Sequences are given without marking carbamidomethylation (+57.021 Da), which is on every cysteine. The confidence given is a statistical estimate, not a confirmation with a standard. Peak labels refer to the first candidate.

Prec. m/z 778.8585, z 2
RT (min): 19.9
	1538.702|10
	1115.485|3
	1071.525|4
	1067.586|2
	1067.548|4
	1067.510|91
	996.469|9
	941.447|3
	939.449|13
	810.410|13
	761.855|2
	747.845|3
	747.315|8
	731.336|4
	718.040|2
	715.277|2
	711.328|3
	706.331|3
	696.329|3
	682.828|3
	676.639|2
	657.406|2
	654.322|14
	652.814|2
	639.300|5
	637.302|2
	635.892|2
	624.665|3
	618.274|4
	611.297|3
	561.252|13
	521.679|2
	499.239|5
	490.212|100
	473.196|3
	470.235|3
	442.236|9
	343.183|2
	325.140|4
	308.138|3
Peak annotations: 490.21 [y5]; 561.25 [y6]; 618.27 [y7]; 747.32 [y8]; 1115.49 [y12]; 442.24 [b4]; 654.32 [b6]; 810.41 [b8]; 939.45 [b9]; 470.24 [b9 2+]; 996.47 [b10]; 1067.51 [b11]; 611.30 [b13 2+]; 637.30 [b6-NH3]; 652.81 [b14-H2O 2+]; 696.33 [b15-H2O 2+]
Best match: RVADPDGVEGAPGTSE - almost certain, 99%
Modified residues: none
Chemical formula: C63H101N19O27
Error: -5.8 ppm
Backbone bonds with an ion: 7 of 15
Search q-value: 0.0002
Protein's organism: Caulobacter vibrioides
Neutral mass: 1555.702 Da
Residues whose order the peaks leave open: R1-D4, P5-D6, G7-V8, P12-G13, T14-E16

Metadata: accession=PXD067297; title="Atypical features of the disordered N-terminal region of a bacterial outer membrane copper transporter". Species: Caulobacter vibrioides NA1000. Enzyme: trypsin. Mass spectrometer: timsTOF Pro.